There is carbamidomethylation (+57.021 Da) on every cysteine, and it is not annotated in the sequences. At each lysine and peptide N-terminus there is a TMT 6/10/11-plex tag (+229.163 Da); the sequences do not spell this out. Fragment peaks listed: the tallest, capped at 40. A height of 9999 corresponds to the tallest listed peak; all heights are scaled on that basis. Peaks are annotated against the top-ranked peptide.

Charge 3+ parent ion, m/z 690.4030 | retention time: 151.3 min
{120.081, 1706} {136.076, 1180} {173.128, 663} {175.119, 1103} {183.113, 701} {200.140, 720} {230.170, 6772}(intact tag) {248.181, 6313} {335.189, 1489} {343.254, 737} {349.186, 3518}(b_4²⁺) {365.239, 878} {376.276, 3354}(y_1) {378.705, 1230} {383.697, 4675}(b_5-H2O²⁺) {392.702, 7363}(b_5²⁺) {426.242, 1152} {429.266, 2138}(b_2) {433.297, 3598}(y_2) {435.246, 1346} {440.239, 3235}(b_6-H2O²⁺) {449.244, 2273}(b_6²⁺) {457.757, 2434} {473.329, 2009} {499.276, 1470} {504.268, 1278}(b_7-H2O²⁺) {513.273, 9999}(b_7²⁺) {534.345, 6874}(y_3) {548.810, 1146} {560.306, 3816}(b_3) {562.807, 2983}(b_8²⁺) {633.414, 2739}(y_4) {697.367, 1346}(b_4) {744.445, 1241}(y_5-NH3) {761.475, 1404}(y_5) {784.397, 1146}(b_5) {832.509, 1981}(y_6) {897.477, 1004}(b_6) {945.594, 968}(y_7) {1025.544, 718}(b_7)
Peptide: QAMHSLQVLAQVTGK [very strong, 99%]
Chemical formula: C85[13C]8H159N23[15N]2O25S; Explained intensity: 74%; Organism: Homo sapiens

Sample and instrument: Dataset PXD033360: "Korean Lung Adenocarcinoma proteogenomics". The sample was prepared from Homo sapiens. Experimental condition: material: lung tissue; clinical group: never-smoker lung adenocarcinoma without EGFR or ALK alteration; extract: tryptic peptides, high-pH reversed-phase fraction, global proteome; fraction: 1. Proteolysis was carried out with trypsin. Recorded with HCD fragmentation (instrument: Q Exactive).